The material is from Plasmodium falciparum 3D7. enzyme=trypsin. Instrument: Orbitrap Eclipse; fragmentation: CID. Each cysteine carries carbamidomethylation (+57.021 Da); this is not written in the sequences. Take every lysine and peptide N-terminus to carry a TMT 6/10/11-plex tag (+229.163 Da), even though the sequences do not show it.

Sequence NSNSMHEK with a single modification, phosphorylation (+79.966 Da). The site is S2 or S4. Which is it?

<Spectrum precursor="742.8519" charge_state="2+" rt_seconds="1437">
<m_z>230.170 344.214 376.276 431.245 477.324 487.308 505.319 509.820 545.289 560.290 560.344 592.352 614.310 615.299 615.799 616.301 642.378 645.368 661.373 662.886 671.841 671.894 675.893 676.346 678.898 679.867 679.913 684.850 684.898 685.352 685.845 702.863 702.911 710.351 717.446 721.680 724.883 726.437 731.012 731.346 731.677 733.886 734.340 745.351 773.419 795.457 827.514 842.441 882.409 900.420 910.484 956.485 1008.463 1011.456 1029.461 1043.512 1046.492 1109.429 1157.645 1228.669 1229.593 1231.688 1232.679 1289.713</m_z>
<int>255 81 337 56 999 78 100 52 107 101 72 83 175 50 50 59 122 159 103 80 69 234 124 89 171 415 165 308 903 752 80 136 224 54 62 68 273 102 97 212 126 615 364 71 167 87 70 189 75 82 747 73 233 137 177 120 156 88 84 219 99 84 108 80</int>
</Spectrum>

Agreement with b2 at 431.245 and b3 at 545.289 is found for S4 but not for S2. The answer is S4, corresponding to NSNS(+79.97)MHEK.

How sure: 0.99
What each peak is:
376.276  y1
505.319  y2
642.378  y3
773.419  y4
344.214  b1
431.245  b2
545.289  b3
1109.429  b7
487.308  y2-H2O
842.441  y5-H3PO4
956.485  y6-H3PO4
1043.512  y7-H3PO4
614.310  b4-H3PO4
745.351  b5-H3PO4
882.409  b6-H3PO4
1011.456  b7-H3PO4
734.340  precursor-NH3²⁺
230.170  cleaved tag